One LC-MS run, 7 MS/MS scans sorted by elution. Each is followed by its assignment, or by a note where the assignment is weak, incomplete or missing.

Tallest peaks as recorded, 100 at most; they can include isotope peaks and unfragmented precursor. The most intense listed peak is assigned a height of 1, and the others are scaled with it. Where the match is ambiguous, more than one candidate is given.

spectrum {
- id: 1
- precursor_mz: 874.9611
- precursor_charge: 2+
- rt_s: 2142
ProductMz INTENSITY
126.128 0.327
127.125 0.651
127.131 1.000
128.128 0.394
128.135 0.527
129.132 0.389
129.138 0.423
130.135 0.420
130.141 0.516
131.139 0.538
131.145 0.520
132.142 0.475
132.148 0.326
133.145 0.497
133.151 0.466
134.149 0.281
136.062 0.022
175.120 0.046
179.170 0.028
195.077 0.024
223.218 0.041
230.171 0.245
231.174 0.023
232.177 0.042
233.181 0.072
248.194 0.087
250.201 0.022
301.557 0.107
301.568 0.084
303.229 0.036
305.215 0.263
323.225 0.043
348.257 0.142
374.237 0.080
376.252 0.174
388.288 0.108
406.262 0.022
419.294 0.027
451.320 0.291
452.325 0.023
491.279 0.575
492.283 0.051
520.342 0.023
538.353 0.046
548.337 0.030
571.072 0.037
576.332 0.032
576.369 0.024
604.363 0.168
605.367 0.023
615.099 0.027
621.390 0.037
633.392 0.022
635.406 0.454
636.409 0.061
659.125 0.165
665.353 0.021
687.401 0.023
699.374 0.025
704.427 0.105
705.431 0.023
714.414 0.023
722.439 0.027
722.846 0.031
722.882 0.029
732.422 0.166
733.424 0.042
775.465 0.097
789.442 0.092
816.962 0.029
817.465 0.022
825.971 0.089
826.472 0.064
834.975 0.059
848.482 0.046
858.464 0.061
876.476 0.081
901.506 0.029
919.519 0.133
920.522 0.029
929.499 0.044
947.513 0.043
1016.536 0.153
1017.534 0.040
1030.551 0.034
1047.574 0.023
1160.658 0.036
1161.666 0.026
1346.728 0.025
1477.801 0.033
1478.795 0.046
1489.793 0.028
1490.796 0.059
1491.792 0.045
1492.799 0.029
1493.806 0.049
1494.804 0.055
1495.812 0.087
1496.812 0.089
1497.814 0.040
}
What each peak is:
reporter ion	126.128
reporter ion	127.125
reporter ion	127.131
reporter ion	128.128
reporter ion	128.135
reporter ion	129.132
reporter ion	129.138
reporter ion	130.135
reporter ion	130.141
reporter ion	131.139
reporter ion	131.145
reporter ion	132.142
reporter ion	132.148
reporter ion	133.145
reporter ion	133.151
reporter ion	134.149
tag ion	305.215
a1+	348.257
b1+	376.252
y1+	451.320
y1+ 13C	452.325
b2+	491.279
b2+ 13C	492.283
y2-H2O+	520.342
y2+	538.353
a3+	576.369
b3+	604.363
b3+ 13C	605.367
y3+	635.406
y3+ 13C	636.409
y4-H3PO4+	704.427
y4-H3PO4+ 13C	705.431
b4-H2O+	714.414
b4+	732.422
b4+ 13C	733.424
y5-H3PO4+	775.465
b5+	789.442
precursor-H3PO4++	825.971
precursor-H3PO4++ 13C	826.472
b6-H2O+	858.464
y7-H3PO4+	919.519
y7-H3PO4+ 13C	920.522
b7-H2O+	929.499
b7+	947.513
b8-H3PO4+	1016.536
b8-H3PO4+ 13C	1017.534
y8-H3PO4+	1047.574
y9-H3PO4+	1160.658
y9-H3PO4+ 13C	1161.666
What it could be: {"[TMTpro]-ADLQGSAS[Phospho]PSK[TMTpro]": 0.98}

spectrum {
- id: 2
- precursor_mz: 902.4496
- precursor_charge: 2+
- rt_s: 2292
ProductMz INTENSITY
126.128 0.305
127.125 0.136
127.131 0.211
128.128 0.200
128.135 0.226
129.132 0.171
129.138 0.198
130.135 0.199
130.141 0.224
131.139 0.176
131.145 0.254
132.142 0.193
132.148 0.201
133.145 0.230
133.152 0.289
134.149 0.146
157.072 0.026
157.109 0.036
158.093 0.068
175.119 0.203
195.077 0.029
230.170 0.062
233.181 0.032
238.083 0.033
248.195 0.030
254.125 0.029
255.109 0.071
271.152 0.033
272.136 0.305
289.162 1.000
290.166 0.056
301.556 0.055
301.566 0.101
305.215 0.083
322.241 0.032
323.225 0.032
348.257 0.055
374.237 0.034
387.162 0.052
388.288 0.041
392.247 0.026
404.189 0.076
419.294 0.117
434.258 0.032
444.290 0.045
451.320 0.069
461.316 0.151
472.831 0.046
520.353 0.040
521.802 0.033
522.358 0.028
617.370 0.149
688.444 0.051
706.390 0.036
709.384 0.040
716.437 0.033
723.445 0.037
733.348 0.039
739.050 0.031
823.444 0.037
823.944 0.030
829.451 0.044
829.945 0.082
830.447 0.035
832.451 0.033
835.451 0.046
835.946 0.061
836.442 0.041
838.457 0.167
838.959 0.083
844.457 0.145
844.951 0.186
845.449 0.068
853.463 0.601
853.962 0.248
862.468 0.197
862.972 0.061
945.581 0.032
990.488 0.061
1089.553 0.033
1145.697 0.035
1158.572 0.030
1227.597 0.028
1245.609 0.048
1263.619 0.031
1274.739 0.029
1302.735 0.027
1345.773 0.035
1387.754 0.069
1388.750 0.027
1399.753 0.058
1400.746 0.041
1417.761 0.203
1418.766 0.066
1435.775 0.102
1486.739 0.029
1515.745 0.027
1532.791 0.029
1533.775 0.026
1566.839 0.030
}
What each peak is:
reporter ion	126.128
reporter ion	127.125
reporter ion	127.131
reporter ion	128.128
reporter ion	128.135
reporter ion	129.132
reporter ion	129.138
reporter ion	130.135
reporter ion	130.141
reporter ion	131.139
reporter ion	131.145
reporter ion	132.142
reporter ion	132.148
reporter ion	133.145
reporter ion	133.152
reporter ion	134.149
y1-H2O+	157.109
y1-NH3+	158.093
y1+	175.119
y2-H2O+	271.152
y2-NH3+	272.136
y2+	289.162
y2+ 13C	290.166
tag ion	305.215
y3-NH3+	387.162
y3+	404.189
b1+	461.316
a2+	520.353
b3-H3PO4+	617.370
b11-H3PO4++	709.384
b4-H3PO4+	716.437
y6+	733.348
precursor-H3PO4++	853.463
precursor-H3PO4++ 13C	853.962
y9+	990.488
y10+	1089.553
y12-H3PO4+	1245.609
b10-H3PO4+	1302.735
b11-H3PO4+	1417.761
b11-H3PO4+ 13C	1418.766
b11+	1515.745
What it could be: {"[TMTpro]-RSS[Phospho]VSGISLEDNR": 0.70, "[TMTpro]-RS[Phospho]SVSGISLEDNR": 0.30}

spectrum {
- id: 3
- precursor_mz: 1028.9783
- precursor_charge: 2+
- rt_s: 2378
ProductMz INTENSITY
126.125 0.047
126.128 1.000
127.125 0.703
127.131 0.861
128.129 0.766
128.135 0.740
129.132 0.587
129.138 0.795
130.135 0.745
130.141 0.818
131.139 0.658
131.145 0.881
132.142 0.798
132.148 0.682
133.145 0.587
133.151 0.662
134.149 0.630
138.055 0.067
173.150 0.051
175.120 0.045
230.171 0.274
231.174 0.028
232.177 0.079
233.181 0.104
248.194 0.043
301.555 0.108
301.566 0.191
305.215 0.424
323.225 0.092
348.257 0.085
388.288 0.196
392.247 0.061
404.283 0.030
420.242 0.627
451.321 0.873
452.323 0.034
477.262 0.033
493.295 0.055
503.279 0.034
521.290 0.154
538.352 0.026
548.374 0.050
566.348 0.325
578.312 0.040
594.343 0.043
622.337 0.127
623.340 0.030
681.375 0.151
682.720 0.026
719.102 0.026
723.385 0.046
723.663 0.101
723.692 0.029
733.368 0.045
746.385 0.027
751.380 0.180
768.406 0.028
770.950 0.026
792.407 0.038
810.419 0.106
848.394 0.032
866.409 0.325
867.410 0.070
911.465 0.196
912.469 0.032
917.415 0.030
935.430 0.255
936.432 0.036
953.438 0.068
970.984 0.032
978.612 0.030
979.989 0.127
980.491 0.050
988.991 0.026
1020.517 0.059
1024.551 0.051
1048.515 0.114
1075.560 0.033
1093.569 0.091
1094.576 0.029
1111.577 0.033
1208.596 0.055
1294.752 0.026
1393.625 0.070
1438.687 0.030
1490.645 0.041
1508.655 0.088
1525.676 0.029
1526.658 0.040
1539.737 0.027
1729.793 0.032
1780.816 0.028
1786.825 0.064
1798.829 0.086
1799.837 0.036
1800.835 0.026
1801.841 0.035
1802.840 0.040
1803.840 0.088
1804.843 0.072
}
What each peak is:
reporter ion	126.125
reporter ion	126.128
reporter ion	127.125
reporter ion	127.131
reporter ion	128.129
reporter ion	128.135
reporter ion	129.132
reporter ion	129.138
reporter ion	130.135
reporter ion	130.141
reporter ion	131.139
reporter ion	131.145
reporter ion	132.142
reporter ion	132.148
reporter ion	133.145
reporter ion	133.151
reporter ion	134.149
tag ion	305.215
a1+	392.247
b1+	420.242
y1+	451.321
y1+ 13C	452.323
a2+	493.295
b2-H2O+	503.279
b2+	521.290
y2+	566.348
a3+	594.343
b3+	622.337
b3+ 13C	623.340
y3+	681.375
a4+	723.385
b4-H2O+	733.368
b4+	751.380
y4-H2O+	792.407
y4+	810.419
b5-H2O+	848.394
b5+	866.409
b5+ 13C	867.410
y5+	911.465
y5+ 13C	912.469
b6-H3PO4+	935.430
b6-H3PO4+ 13C	936.432
precursor-H3PO4++	979.989
precursor-H3PO4++ 13C	980.491
y6+	1024.551
b7-H3PO4+	1048.515
y7-H3PO4+	1093.569
y7-H3PO4+ 13C	1094.576
y8-H3PO4+	1208.596
b10-H3PO4+	1393.625
y10-H3PO4+	1438.687
b11-H3PO4+	1508.655
y11-H3PO4+	1539.737
What it could be: {"[TMTpro]-DTTEDS[Phospho]ITEDDK[TMTpro]": 0.99}

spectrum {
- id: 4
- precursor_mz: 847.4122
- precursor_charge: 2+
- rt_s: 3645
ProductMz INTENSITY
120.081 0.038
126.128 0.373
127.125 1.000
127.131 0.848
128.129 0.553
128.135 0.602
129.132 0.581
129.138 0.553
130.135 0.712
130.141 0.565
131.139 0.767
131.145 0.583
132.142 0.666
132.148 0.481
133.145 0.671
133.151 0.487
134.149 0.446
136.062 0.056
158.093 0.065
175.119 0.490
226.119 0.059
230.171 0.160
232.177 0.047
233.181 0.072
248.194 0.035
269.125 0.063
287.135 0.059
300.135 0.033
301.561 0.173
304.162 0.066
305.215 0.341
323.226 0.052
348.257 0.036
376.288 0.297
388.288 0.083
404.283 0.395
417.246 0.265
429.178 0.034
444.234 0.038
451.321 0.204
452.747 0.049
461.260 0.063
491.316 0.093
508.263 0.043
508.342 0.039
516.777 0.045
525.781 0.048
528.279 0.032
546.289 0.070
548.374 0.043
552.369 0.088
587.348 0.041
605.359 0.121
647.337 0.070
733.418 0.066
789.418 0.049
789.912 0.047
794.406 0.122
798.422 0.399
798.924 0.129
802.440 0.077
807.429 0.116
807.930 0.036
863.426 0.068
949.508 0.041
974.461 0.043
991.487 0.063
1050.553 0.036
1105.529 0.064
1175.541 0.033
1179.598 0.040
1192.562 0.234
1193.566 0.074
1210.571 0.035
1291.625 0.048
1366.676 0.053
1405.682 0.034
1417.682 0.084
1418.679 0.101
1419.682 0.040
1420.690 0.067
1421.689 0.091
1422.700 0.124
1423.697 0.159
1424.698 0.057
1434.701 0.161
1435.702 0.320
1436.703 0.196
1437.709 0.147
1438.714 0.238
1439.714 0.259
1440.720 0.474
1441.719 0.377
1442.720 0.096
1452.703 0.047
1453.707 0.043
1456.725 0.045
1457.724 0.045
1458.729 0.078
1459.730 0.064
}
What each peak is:
Imm-F	120.081
reporter ion	126.128
reporter ion	127.125
reporter ion	127.131
reporter ion	128.129
reporter ion	128.135
reporter ion	129.132
reporter ion	129.138
reporter ion	130.135
reporter ion	130.141
reporter ion	131.139
reporter ion	131.145
reporter ion	132.142
reporter ion	132.148
reporter ion	133.145
reporter ion	133.151
reporter ion	134.149
y1-NH3+	158.093
y1+	175.119
y2-NH3+	287.135
y2+	304.162
tag ion	305.215
a1+	376.288
b1+	404.283
y3+	417.246
b2+	491.316
y4-H2O+	528.279
y4+	546.289
b3-H2O+	587.348
b3+	605.359
y5+	647.337
b4+	733.418
y6+	794.406
precursor-H3PO4++	798.422
precursor-H3PO4++ 13C	798.924
b5-H3PO4+	802.440
y7-H3PO4+	863.426
b6-H3PO4+	949.508
y8-H3PO4+	991.487
b7-H3PO4+	1050.553
y9-H3PO4+	1105.529
b8-H3PO4+	1179.598
y10-H3PO4+	1192.562
y10-H3PO4+ 13C	1193.566
What it could be: {"[TMTpro]-VSNQS[Phospho]FTEIER": 0.99}

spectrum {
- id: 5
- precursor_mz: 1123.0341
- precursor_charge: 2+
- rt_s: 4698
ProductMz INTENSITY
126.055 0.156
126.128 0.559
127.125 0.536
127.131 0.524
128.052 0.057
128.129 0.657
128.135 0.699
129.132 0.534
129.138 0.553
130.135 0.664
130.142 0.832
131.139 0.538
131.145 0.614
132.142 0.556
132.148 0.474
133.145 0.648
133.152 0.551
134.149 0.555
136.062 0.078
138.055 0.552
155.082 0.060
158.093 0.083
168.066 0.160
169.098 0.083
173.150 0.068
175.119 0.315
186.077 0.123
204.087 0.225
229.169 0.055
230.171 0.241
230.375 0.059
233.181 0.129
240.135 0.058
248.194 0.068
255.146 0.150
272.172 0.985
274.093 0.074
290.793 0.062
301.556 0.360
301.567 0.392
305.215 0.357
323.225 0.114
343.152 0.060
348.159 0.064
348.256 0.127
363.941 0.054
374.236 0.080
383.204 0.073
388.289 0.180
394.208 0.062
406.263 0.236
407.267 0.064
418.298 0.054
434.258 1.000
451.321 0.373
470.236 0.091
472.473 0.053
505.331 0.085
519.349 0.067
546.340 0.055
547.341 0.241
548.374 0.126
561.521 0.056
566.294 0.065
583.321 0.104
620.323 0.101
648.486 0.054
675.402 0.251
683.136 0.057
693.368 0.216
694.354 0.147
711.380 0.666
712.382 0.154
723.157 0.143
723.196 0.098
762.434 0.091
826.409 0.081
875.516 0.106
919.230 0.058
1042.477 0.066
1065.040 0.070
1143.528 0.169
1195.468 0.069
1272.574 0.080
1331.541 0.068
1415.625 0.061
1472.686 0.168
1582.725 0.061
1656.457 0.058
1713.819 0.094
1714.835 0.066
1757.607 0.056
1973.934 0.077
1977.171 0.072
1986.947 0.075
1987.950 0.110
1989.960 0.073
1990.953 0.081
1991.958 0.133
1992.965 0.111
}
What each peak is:
reporter ion	126.128
reporter ion	127.125
reporter ion	127.131
reporter ion	128.129
reporter ion	128.135
reporter ion	129.132
reporter ion	129.138
reporter ion	130.135
reporter ion	130.142
reporter ion	131.139
reporter ion	131.145
reporter ion	132.142
reporter ion	132.148
reporter ion	133.145
reporter ion	133.152
reporter ion	134.149
y1-NH3+	158.093
y1+	175.119
y2-NH3+	255.146
y2+	272.172
tag ion	305.215
y3-H2O+	383.204
a1+	406.263
a1+ 13C	407.267
b1+	434.258
y4-H3PO4+	470.236
a2+	519.349
b2+	547.341
y5-H3PO4+	583.321
b3+	675.402
y6-H3PO4+	711.380
y6-H3PO4+ 13C	712.382
b4+	762.434
y7-H3PO4+	826.409
b5+	875.516
y9-H3PO4+	1042.477
y10-H3PO4+	1143.528
y11-H3PO4+	1272.574
y13-H3PO4+	1472.686
y15-H3PO4+	1713.819
y15-H3PO4+ 13C	1714.835
What it could be: {"[TMTpro]-EIQSLETSEDQLS[Phospho]EPR": 0.99}

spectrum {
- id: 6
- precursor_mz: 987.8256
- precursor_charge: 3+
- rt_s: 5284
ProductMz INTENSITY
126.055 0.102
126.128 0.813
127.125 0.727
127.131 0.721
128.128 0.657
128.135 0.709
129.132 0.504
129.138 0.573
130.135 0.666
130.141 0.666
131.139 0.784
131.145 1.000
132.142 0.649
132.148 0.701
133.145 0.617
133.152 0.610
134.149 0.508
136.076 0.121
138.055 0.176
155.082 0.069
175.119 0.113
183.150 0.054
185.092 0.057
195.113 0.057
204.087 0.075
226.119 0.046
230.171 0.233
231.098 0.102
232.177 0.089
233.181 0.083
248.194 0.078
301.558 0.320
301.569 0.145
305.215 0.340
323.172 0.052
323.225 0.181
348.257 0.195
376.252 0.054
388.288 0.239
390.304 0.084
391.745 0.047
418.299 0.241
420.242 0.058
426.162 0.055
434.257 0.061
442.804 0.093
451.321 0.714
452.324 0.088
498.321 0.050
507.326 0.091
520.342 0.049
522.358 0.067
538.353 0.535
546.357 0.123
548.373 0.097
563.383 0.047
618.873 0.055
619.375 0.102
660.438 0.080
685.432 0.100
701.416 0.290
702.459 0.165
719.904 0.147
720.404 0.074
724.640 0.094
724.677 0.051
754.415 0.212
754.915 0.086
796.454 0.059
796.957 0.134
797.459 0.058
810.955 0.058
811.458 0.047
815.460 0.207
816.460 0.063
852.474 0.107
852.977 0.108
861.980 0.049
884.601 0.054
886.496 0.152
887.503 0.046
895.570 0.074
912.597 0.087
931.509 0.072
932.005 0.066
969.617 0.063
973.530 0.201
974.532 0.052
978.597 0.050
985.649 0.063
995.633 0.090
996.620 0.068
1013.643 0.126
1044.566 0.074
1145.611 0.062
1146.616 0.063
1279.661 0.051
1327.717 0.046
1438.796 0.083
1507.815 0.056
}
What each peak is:
reporter ion	126.128
reporter ion	127.125
reporter ion	127.131
reporter ion	128.128
reporter ion	128.135
reporter ion	129.132
reporter ion	129.138
reporter ion	130.135
reporter ion	130.141
reporter ion	131.139
reporter ion	131.145
reporter ion	132.142
reporter ion	132.148
reporter ion	133.145
reporter ion	133.152
reporter ion	134.149
Imm-Y	136.076
int PG	155.082
tag ion	305.215
a1+	390.304
b4-NH3++	391.745
b1+	418.299
y1+	451.321
y1+ 13C	452.324
b6-H2O++	498.321
b6++	507.326
y2-H2O+	520.342
y2+	538.353
b2+	546.357
b9-H3PO4++	618.873
b3-NH3+	685.432
y3+	701.416
b3+	702.459
b11-H3PO4++	719.904
b11-H3PO4++ 13C	720.404
y4+	815.460
y4+ 13C	816.460
a5+	884.601
y5+	886.496
y5+ 13C	887.503
b5-NH3+	895.570
b5+	912.597
y6+	973.530
y6+ 13C	974.532
a6+	985.649
b6-H2O+	995.633
b6-NH3+	996.620
b6+	1013.643
y7+	1044.566
y8+	1145.611
y8+ 13C	1146.616
y10-H3PO4+	1327.717
b11-H3PO4+	1438.796
What it could be: {"[TMTpro]-LQRPLTPGS[Phospho]SDS[Phospho]LTASANYSK[TMTpro]": 0.75, "[TMTpro]-LQRPLTPGS[Phospho]SDSLT[Phospho]ASANYSK[TMTpro]": 0.15, "[TMTpro]-LQRPLTPGSS[Phospho]DS[Phospho]LTASANYSK[TMTpro]": 0.05}

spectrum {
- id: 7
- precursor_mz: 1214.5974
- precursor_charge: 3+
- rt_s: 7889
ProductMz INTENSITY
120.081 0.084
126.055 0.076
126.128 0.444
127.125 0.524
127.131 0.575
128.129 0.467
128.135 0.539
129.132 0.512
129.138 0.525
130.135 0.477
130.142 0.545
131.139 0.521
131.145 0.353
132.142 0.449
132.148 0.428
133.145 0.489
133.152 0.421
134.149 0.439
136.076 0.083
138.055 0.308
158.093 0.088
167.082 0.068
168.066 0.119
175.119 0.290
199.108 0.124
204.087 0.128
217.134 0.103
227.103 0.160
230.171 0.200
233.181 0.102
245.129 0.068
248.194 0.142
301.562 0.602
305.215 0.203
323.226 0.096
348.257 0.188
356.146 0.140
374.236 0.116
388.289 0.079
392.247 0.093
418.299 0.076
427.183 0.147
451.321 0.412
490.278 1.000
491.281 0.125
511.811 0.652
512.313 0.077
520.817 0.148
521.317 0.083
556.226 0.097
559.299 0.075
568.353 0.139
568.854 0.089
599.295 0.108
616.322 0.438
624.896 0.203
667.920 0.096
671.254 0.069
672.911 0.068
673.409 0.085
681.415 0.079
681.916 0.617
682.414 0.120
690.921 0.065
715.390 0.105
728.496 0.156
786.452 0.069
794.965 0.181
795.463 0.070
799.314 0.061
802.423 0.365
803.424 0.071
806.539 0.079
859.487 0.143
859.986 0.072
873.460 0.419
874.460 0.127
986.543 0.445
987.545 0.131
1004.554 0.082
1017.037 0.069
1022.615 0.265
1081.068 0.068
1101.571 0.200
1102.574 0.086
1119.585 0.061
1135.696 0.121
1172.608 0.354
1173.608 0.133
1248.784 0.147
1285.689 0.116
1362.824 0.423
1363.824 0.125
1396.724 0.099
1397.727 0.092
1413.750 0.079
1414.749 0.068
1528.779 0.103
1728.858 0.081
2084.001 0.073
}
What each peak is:
Imm-F	120.081
reporter ion	126.128
reporter ion	127.125
reporter ion	127.131
reporter ion	128.129
reporter ion	128.135
reporter ion	129.132
reporter ion	129.138
reporter ion	130.135
reporter ion	130.142
reporter ion	131.139
reporter ion	131.145
reporter ion	132.142
reporter ion	132.148
reporter ion	133.145
reporter ion	133.152
reporter ion	134.149
y1-NH3+	158.093
y1+	175.119
int PE-CO	199.108
int PF-CO	217.134
int PE	227.103
int PF	245.129
tag ion	305.215
int PEE	356.146
int PEEA	427.183
y4+	490.278
y4+ 13C	491.281
b4-H3PO4++	511.811
b4-H3PO4++ 13C	512.313
int PEEAE	556.226
y5-H3PO4+	559.299
b5-H3PO4++	568.353
b5-H3PO4++ 13C	568.854
y6-H3PO4+	616.322
b6-H3PO4++	624.896
int PEEAED	671.254
b7-H3PO4++	681.916
b7-H3PO4++ 13C	682.414
y7-H3PO4+	715.390
b9-H3PO4++	794.965
b9-H3PO4++ 13C	795.463
y8-H3PO4+	802.423
y8-H3PO4+ 13C	803.424
b2-H3PO4+	806.539
b10-H3PO4++	859.487
b10-H3PO4++ 13C	859.986
y9-H3PO4+	873.460
y9-H3PO4+ 13C	874.460
y10-H3PO4+	986.543
y10-H3PO4+ 13C	987.545
b13-H3PO4++	1017.037
b4-H3PO4+	1022.615
b14-H3PO4++	1081.068
y11-H3PO4+	1101.571
y11-H3PO4+ 13C	1102.574
b5-H3PO4+	1135.696
y12-H3PO4+	1172.608
y12-H3PO4+ 13C	1173.608
b6-H3PO4+	1248.784
y13-H3PO4+	1285.689
b7-H3PO4+	1362.824
b7-H3PO4+ 13C	1363.824
y14-H3PO4+	1413.750
y14-H3PO4+ 13C	1414.749
y15-H3PO4+	1528.779
y17-H3PO4+	1728.858
y20-H3PO4+	2084.001
What it could be: {"[TMTpro]-S[Phospho]K[TMTpro]TDLLNPEEAEDQLADIASVGS[Phospho]PFAR": 0.55, "[TMTpro]-SK[TMTpro]T[Phospho]DLLNPEEAEDQLADIASVGS[Phospho]PFAR": 0.45}

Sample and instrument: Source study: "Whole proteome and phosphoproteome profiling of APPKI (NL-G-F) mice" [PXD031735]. Taxonomy: Mus musculus. Brains lysed, digested, labeled with 16 TMT tags and pooled; basic pH RP fractionation, 95% phosphopeptide enrichment and 5% whole proteome; nano-LC 2.5 h (proteome) or 4 h (phospho) gradient on Q Exactive HF. Conditions of this sample: material: brain. The proteins were cleaved with trypsin. Acquisition: HCD on Q Exactive HF.